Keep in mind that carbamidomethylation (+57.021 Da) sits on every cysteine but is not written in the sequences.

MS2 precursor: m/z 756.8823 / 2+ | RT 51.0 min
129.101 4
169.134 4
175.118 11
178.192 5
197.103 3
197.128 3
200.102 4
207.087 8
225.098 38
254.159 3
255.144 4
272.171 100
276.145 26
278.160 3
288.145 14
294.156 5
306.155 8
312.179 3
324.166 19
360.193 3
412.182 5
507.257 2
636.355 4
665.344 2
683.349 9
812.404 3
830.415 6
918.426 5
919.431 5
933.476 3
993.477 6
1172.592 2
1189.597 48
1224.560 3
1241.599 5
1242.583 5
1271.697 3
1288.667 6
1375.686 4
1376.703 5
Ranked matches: {"HSVPVYFPAQDPR": "firm, 99%"}
Chemical formula: C70H101N19O19
Calculated mass: 1511.7521 Da
Precursor error: -1.4 ppm
Bond coverage: 8 of 12
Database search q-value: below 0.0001
Taxon: Homo sapiens
Precursor neutral mass: 1511.750 Da
Residues the ladder does not order: P4-V5, P8-D11
Ion assignments: 169.134 (internal-VP-CO) | 175.118 (y1) | 197.103 (a2) | 197.128 (internal-VP) | 200.102 (internal-AQ) | 207.087 (b2-H2O) | 225.098 (b2) | 254.159 (y2-H2O) | 255.144 (y2-NH3) | 272.171 (y2) | 306.155 (b3-H2O) | 324.166 (b3) | 360.193 (internal-PVY) | 412.182 (internal-PAQD) | 507.257 (internal-PVYF) | 665.344 (b6-H2O) | 683.349 (b6) | 812.404 (b7-H2O) | 830.415 (b7) | 993.477 (y8) | 1189.597 (y10) | 1224.560 (b11-NH3) | 1241.599 (b11) | 1288.667 (y11) | 1375.686 (y12)

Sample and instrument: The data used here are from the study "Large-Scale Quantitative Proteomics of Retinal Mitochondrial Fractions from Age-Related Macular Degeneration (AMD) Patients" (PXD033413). The sample was taken from Homo sapiens. Sample conditions: material: retinal pigment epithelium, organelle-enriched fraction; clinical group: no AMD (Minnesota Grading System stage 1). Enzyme used for proteolysis: trypsin. Data acquired on Orbitrap Fusion Lumos.